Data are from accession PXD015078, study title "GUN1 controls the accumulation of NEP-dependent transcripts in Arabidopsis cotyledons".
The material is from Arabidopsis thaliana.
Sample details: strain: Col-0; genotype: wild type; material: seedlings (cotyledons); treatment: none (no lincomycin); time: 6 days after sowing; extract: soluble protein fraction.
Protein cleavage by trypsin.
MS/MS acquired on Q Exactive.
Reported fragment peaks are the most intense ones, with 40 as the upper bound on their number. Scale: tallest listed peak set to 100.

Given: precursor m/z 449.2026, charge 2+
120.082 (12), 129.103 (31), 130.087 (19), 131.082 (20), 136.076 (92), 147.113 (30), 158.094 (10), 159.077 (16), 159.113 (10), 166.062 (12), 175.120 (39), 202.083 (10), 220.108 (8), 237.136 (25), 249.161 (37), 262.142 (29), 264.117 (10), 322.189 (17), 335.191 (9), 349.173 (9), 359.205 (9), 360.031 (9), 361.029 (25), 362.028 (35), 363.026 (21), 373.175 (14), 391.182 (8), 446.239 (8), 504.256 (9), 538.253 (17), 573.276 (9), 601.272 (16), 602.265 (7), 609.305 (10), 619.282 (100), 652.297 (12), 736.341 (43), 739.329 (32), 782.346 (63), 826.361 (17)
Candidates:
#1 ASSNFEDK (99%)
Modified residues: none
Elemental formula: C37H56N10O16
Calculated monoisotopic mass: 896.3876 Da
Precursor error: +3.4 ppm
Intensity explained: 28%
Bonds covered: 7 of 7
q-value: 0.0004
Neutral mass: 896.391 Da
Order taken from the database: none
Annotated peaks:
  120.082 immonium F
  129.103 y1-18
  130.087 y1-17
  131.082 a2
  147.113 y1
  159.077 b2
  262.142 y2
  373.175 y3-18
  391.182 y3
  538.253 y4
  652.297 y5
  739.329 y6
  826.361 y7